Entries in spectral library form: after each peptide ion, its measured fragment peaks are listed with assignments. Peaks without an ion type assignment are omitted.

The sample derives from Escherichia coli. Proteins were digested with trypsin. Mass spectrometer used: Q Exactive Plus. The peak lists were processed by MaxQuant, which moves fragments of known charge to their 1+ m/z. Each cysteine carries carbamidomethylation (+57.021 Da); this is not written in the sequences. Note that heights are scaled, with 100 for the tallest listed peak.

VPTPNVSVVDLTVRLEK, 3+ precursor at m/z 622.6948
129.102 3 y1-18
130.086 3 y1-17
147.113 4 y1
169.133 6 a2
171.113 9 internal PT-28
197.128 7 b2
199.108 12 internal PT
212.103 4 internal PN
298.175 4 b3
311.170 3 internal PNV
487.288 1 y8^2+
509.271 2 b5
545.337 1 y4
644.407 3 y5
677.358 2 b7-18
695.368 3 b7
745.453 10 y6
776.430 4 b8-18
794.438 7 b8
858.539 12 y7
973.563 11 y8
1008.533 5 b10
1072.633 4 y9
1258.737 7 y11
1471.841 4 y13
1568.899 100 y14
1651.937 14 y15-18
1669.946 33 y15
1766.999 44 y16
1866.072 28 p
Match probability: 99%